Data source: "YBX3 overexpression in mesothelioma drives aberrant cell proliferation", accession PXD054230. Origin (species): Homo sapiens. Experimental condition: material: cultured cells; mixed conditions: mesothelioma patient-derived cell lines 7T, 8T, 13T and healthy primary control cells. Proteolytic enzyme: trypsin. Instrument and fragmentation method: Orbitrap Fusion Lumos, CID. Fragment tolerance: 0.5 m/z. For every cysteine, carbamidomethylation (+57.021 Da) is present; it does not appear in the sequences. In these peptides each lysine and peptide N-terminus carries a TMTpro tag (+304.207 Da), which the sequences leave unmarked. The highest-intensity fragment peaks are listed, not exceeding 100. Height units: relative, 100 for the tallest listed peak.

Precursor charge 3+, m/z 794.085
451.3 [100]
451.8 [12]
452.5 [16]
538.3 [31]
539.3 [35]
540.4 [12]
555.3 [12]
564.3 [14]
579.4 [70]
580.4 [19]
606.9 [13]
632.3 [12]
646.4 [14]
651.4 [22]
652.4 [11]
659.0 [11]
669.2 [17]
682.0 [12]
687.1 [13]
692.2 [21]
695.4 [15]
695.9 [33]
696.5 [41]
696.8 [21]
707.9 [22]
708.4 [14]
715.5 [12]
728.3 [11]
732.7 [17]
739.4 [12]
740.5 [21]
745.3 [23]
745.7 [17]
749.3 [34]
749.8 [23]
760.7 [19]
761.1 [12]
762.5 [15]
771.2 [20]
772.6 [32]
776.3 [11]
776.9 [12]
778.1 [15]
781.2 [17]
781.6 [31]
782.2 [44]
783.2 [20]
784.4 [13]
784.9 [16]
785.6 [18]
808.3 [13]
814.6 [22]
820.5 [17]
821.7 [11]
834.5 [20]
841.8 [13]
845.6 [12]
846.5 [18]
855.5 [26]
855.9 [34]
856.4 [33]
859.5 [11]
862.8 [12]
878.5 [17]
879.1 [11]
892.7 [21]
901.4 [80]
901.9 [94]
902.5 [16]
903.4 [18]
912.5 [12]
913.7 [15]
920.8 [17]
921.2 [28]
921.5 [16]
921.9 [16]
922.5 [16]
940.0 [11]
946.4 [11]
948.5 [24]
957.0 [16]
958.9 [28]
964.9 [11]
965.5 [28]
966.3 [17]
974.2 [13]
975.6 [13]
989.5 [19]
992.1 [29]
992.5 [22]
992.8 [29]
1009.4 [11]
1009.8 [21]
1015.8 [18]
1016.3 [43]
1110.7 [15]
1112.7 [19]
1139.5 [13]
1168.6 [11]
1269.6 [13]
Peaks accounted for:
451.3: y_1 +K
579.4: y_2 +Q
820.5: y_4 +QL
606.9: y_8++
781.6: y_11++ +EGY
762.5: b_3 +YFF
1168.6: b_7
1269.6: b_8 +T
901.4: b_13++
965.5: b_14++ +Q
948.5: y_6 or b_5
580.4: y_2 iso1
Best candidate: YFFGEGYTYGAQLQK [90%]
Mods: only the fixed ones
Formula: C101[13C]14H164N20[15N]4O30
Explained intensity: 20%
Cleavages seen: 7 of 14
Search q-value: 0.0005
Protein match: RNA demethylase ALKBH5 (ALKBH5, Q6P6C2)
Organism: Homo sapiens
Observed mass: 2379.233 Da